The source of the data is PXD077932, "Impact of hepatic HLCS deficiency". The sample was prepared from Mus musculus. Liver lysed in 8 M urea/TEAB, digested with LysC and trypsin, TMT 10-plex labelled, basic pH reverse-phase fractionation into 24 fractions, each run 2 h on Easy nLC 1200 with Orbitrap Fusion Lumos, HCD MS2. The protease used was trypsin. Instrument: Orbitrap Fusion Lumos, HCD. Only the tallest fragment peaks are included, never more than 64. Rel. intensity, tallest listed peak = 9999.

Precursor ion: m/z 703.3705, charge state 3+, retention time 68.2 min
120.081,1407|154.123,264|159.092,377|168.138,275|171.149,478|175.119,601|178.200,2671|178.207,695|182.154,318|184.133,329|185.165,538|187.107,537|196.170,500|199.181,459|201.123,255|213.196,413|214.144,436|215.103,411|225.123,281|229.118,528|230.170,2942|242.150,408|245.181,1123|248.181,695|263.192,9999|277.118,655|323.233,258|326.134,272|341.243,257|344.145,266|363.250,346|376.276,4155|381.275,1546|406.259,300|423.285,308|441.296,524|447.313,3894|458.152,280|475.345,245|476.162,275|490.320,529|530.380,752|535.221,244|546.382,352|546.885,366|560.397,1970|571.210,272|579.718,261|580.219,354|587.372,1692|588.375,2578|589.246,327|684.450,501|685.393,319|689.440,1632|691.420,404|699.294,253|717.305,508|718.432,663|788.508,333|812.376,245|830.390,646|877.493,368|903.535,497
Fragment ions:
y1	376.276
y2	447.313
y3	560.397
y4	689.440
y5	788.508
y6	903.535
b2	242.150
b7	717.305
b8	830.390
b2-NH3	225.123
b7-H2O	699.294
b8-H2O	812.376
int EVD-H2O	326.134
int EVD	344.145
imm. F	120.081
tag ion	230.170
Best match: LQSSDGEIFEVDVEIAK(tmt), 0.99
Formula: C90[13C]4H151N20[15N]O33
Precursor error: +0.4 ppm
Explained intensity: 35%
Bonds covered: 9 of 16